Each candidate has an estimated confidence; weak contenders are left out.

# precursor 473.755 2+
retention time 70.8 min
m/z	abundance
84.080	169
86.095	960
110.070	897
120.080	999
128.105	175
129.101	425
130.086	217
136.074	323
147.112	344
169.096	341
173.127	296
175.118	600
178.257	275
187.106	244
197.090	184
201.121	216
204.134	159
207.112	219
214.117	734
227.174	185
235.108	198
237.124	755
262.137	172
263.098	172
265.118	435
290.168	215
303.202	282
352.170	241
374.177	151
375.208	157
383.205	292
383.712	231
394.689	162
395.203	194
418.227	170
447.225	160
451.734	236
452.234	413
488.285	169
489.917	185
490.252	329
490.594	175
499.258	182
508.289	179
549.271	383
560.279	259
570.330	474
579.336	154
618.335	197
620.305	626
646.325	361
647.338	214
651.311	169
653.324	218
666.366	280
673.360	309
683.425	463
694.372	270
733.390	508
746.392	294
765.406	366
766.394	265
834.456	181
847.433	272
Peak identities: 147.112 y1+ +K | 204.134 y2+ +G | 303.202 y3+ +V | 418.227 y4+ +N[Deamidated] | 549.271 y5+ +M | 620.305 y6+ +A | 733.390 y7+ +L | 847.433 y8+ +N | 214.117 b2+ +VN | 129.101 y1-H2O+ | 130.086 y1-NH3+ | 187.106 y2-NH3+ | 197.090 b2-NH3+ | 84.080 imm. K-NH3 | 86.095 imm. L/I
Proposed peptide: VNLAMN[Deamidated]VGK (99%)
Modified residues: deamidation on N6
Backbone bonds with an ion: 8 of 8
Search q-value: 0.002
Neutral mass: 945.495 Da

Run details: Conditions of this sample: organism: Saccharomyces cerevisiae. Protein digestion was performed with trypsin. Dissociation method: HCD.